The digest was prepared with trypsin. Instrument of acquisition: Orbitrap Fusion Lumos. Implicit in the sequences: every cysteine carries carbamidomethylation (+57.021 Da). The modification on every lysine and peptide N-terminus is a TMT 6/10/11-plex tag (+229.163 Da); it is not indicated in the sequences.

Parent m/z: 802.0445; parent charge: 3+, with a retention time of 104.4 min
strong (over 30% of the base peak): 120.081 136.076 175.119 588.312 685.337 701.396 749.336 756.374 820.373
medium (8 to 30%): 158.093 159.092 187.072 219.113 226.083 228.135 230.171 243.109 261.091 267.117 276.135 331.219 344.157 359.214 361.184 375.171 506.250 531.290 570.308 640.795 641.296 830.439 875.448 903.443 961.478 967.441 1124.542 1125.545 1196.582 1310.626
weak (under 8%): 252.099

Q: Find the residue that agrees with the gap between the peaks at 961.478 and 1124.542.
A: Gap 163.064: tyrosine (Y), residue mass 163.063.

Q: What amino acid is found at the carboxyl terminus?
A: The residue is arginine (R).

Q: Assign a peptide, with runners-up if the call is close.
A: EM[Oxidation]QDAFQNAYMELGGLGER
Confidence in the match: 99%

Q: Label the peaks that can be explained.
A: immonium F at 120.081 | b5 at 820.373 | b4-CH4SO at 685.337 | b4 at 749.336 | y6 at 588.312 | y1 at 175.119 | y7 at 701.396 | immonium Y at 136.076 | b5-CH4SO at 756.374 | y9 at 961.478 | y8 at 830.439 | b6 at 967.441 | y10 13C at 1125.545 | y10 at 1124.542 | b1 at 359.214 | y1-NH3 at 158.093 | cleaved tag at 230.171 | b6-CH4SO at 903.443 | internal FQ at 276.135 | b2 at 506.250 | y5 at 531.290 | y3-NH3 at 344.157 | internal AF at 219.113 | y3 at 361.184 | internal QN at 243.109 | b3-CH4SO at 570.308 | internal ME at 261.091 | internal DA at 187.072 | a1 at 331.219 | internal LGG at 228.135

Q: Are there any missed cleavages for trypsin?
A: None present.

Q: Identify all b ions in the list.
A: b1, b2, b4, b5 and b6.

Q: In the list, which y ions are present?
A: y1, y3, y5, y6, y7, y8, y9 and y10.

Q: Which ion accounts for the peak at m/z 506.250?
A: For m/z 506.250, the assignment is b2: the first 2 residues (EM), charge 1+.